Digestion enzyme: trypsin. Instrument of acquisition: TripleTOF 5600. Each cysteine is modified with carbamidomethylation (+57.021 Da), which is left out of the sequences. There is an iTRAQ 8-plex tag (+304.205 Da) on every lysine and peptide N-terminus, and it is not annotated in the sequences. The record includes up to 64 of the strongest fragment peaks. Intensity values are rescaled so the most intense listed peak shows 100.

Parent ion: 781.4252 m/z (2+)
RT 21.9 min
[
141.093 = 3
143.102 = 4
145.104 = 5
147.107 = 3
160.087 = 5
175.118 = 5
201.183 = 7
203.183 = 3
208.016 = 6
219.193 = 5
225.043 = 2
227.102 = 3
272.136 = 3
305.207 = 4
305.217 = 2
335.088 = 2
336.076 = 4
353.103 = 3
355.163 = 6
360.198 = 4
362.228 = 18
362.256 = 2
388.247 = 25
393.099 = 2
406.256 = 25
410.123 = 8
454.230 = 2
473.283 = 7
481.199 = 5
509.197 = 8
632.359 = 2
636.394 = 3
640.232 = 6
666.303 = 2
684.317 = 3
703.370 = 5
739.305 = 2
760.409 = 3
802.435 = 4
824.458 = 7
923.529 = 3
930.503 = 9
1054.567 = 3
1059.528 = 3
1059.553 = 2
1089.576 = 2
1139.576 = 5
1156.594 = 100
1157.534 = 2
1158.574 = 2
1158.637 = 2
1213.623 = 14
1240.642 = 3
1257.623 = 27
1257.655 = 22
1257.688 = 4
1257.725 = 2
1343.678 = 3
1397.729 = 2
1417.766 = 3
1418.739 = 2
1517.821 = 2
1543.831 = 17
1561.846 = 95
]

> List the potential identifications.
TPEQVTEIANR, probability 99%

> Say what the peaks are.
1156.594: y10+
1561.846: precursor+
406.256: b1+
930.503: y8+
473.283: y4+
355.163: int PEQ
703.370: y6+
1139.576: y10-NH3+
175.118: y1+
802.435: y7+
360.198: y3+
684.317: int PEQVTE
760.409: b4+
272.136: y2-NH3+
454.230: int PEQV
1059.553: y9+
632.359: b3+
1089.576: b7+

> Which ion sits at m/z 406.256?
m/z: 406.256 | Ion: b1+ | Description: the first residue (T), charge 1+

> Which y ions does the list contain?
y1, y3, y4, y6, y7, y8, y9 and y10.

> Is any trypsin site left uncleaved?
No site was missed.